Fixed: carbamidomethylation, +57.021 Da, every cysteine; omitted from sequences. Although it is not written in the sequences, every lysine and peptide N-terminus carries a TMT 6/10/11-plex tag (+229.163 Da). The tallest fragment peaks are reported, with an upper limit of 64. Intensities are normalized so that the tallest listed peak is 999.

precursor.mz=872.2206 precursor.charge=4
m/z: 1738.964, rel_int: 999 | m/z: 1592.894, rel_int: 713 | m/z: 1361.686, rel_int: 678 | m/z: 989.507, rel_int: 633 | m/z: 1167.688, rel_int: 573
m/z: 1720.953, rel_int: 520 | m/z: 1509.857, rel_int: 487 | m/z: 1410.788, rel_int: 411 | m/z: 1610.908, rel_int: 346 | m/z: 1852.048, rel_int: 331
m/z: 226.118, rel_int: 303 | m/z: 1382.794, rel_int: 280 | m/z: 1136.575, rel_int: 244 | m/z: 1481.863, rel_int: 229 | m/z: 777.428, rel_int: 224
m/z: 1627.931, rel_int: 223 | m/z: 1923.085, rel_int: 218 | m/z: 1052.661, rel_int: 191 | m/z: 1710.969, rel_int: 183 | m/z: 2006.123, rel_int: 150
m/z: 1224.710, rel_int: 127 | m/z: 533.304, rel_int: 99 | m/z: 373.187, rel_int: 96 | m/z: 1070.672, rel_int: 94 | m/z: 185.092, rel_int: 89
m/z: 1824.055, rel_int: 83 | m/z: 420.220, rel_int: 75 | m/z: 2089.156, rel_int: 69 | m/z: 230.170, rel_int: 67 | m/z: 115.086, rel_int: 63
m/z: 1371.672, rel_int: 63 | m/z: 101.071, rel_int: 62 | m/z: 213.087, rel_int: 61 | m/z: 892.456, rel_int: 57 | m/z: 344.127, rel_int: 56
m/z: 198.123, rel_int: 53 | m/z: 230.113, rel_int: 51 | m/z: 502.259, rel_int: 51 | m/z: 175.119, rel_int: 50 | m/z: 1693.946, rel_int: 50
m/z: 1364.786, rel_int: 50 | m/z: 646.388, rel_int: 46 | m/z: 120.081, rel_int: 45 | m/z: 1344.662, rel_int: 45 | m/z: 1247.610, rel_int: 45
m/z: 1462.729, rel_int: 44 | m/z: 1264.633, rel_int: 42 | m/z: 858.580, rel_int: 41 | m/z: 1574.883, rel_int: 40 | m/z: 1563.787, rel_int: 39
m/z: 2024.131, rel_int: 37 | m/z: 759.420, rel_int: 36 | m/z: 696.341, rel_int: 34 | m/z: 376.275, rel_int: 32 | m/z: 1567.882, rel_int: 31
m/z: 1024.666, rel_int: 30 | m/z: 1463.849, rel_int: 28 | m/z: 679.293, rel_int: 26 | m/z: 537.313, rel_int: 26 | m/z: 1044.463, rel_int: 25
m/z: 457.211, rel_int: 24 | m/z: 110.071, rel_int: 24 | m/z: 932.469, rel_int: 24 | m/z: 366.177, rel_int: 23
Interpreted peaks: 101.07 imm Q; 110.07 imm H; 120.08 imm F; 175.12 y1; 185.09 internal-PD-CO; 198.12 internal-PQ-CO; 213.09 internal-PD; 226.12 internal-PQ; 230.11 internal-TQ; 230.17 whole tag; 344.13 internal-PDM; 373.19 internal-PQF; 420.22 y4; 457.21 internal-PDMI; 533.30 y5; 646.39 y6; 759.42 y7-H2O; 777.43 y7; 858.58 b4; 892.46 y8; 989.51 y9; 1024.67 a6; 1052.66 b6; 1136.58 y10; 1167.69 b7; 1224.71 b8; 1247.61 y11-NH3; 1264.63 y11; 1344.66 y12-NH3; 1361.69 y12; 1382.79 a9; 1410.79 b9; 1462.73 y13; 1481.86 a10; 1509.86 b10; 1563.79 y14; 1592.89 b11-H2O; 1610.91 b11; 1710.97 a12; 1720.95 b12-H2O; 1738.96 b12; 1824.06 a13; 1852.05 b13; 1923.09 b14; 2006.12 b15-H2O; 2024.13 b15
Peptide matches: {"GTLKGHN[Deamidated]GWVTQIATTPQFPDMILSASR": "high"}
Mods: deamidation on N7
Elemental formula: C150[13C]8H251N39[15N]2O45S
Mass error: -0.3 ppm
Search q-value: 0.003
Source protein: Small ribosomal subunit protein RACK1 (RACK1, P63244)
Location: 9-36
Organism: Homo sapiens

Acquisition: Species of origin: Homo sapiens. Sample conditions: material: esophageal biopsy; multiplexed: Barrett's esophagus, paired adjacent normal and non-Barrett's control biopsies. Cleavage enzyme: trypsin. Data were collected on Q Exactive HF-X. Fragment peaks have been charge-reduced to 1+ wherever their charge could be determined.